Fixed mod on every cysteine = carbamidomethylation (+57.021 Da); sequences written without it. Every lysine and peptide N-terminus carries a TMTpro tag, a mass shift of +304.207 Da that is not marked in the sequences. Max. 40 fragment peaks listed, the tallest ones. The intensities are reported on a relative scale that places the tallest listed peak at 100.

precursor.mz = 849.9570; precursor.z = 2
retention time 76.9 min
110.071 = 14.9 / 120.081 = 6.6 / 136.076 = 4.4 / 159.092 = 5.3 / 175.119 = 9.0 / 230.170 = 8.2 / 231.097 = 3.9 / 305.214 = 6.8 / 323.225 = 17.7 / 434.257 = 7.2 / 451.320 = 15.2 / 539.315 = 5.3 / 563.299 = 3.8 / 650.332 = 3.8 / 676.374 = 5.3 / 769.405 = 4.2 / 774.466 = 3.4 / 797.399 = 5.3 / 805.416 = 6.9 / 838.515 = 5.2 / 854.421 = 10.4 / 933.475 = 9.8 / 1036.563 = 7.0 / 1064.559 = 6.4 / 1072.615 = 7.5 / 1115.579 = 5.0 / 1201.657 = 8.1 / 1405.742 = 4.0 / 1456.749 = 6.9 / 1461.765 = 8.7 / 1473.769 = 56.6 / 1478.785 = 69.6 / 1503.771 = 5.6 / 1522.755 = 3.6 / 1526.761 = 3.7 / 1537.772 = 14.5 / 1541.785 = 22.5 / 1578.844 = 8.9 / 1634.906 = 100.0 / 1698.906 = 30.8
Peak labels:
  120.081 Imm-F
  175.119 y1
  305.214 intact tag
  434.257 b1
  563.299 b2
  650.332 b3
  769.405 a4
  797.399 b4
  838.515 y8-CH4SO
  854.421 b5
  1036.563 a7
  1064.559 b7
  1072.615 y10-CH4SO
  1201.657 y11-CH4SO
  1698.906 prec
Suggested sequence: EESFGPIM(+15.99)IISR
Conf.: very likely, 90%
Alternative assignments: none close
Calculated mass: 1697.8983 Da
Error: +0.7 ppm
Bond coverage: 7 of 11
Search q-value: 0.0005
Residues whose order the peaks leave open: P6-I7, M8-S11

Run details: Sample organism: Rattus norvegicus. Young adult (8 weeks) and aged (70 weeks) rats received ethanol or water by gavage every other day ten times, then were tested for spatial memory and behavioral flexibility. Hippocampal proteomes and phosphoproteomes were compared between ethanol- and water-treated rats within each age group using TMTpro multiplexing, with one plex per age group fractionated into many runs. The sample: material: hippocampus; time: young adult (8 weeks old at start); tmt mix: ethanol gavage and water gavage rats; fraction: 24. Digestion enzyme: trypsin. Source instrument: Q Exactive HF.